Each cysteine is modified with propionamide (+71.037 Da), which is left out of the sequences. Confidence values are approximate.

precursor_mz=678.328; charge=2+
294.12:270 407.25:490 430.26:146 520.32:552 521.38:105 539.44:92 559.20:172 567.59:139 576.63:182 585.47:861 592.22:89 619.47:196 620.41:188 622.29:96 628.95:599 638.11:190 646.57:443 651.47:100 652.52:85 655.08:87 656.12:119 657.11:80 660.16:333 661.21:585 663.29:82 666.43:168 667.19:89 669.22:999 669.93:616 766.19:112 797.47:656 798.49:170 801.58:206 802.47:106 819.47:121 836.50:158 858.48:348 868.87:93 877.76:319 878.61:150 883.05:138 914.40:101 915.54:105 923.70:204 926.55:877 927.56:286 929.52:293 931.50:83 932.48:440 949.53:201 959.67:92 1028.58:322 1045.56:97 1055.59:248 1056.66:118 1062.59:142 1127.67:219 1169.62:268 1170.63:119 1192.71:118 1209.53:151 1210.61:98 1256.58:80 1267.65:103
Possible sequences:
- VSNEENYLLM(+15.99)K | 99%
Modified residues: oxidation on M10
Fragment assignments: {"294.12": "y2", "407.25": "y3", "430.26": "b4", "520.32": "y4", "521.38": "y4 isotope", "559.20": "b5", "585.47": "y9²⁺", "628.95": "y10²⁺", "666.43": "y5-NH3", "669.22": "precursor-H2O²⁺", "797.47": "y6", "798.49": "y6 isotope", "836.50": "b7", "926.55": "y7", "927.56": "y7 isotope", "931.50": "b8-H2O", "932.48": "b8-NH3", "949.53": "b8", "1045.56": "b9-NH3", "1055.59": "y8", "1056.66": "y8 isotope", "1062.59": "b9", "1169.62": "y9", "1170.63": "y9 isotope", "1209.53": "b10", "1210.61": "b10 isotope", "1256.58": "y10"}

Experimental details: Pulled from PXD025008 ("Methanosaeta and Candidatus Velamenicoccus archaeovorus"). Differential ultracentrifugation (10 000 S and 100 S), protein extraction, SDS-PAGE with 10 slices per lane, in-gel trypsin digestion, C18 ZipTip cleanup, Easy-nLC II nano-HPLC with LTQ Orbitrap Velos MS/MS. Experimental condition: run type: fraction series; organism: Methanosaeta and Candidatus Velamenicoccus archaeovorus (enrichment culture); material: cells; medium: methanogenic medium with limonene as carbon source; fraction: gel slice 02. The digesting enzyme was trypsin. MS instrument: LTQ Orbitrap Velos | fragmentation: CID. Fragments were measured at unit resolution, so match them within 0.5 m/z.